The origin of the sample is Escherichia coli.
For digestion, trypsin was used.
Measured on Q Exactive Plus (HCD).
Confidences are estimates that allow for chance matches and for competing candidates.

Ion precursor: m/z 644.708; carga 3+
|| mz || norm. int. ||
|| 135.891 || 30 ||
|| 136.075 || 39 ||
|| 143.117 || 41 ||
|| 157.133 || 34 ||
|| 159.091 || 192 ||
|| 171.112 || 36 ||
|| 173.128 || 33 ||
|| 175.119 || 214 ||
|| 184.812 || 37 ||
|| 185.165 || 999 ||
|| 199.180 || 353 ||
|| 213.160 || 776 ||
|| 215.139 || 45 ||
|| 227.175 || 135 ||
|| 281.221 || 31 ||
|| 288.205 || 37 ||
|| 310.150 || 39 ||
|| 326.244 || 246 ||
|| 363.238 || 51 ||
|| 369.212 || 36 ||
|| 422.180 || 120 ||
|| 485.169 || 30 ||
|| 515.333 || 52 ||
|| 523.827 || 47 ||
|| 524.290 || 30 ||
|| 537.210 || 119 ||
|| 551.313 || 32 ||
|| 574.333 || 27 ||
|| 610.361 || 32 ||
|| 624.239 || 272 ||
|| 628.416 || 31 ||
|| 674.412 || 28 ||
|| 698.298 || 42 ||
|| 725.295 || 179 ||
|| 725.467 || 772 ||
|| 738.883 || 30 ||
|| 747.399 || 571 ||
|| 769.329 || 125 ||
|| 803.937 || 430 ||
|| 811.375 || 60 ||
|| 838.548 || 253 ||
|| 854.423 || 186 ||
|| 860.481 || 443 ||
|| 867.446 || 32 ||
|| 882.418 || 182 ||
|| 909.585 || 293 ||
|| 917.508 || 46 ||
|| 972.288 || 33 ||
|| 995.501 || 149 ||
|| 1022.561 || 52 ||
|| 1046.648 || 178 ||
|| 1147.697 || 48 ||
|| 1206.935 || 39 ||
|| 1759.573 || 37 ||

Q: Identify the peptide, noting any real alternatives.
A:
1. VLLIC(cam)DATHALPIQVLR, probability 99%

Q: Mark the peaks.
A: 175.119 y1, 288.205 y2, 515.333 y4, 628.416 y5, 725.467 y6, 363.238 y6^2, 838.548 y7, 909.585 y8, 1046.648 y9, 523.827 y9^2, 1147.697 y10, 747.399 y13^2, 803.937 y14^2, 860.481 y15^2, 213.160 b2, 326.244 b3, 738.883 y13-NH3^2, 185.165 a2, 199.180 internal-LL-CO, 227.175 internal-LL, 310.150 internal-ATH

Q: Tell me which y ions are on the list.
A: y1, y2, y4, y5, y6, y7, y8, y9, y10, y13, y14 and y15.

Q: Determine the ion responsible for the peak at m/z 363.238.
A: m/z 363.238, ion y6^2, the last 6 residues (PIQVLR), charge 2+.

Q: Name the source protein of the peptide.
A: Cell shape-determining protein MreC (mreC, P16926), residues 171 to 187.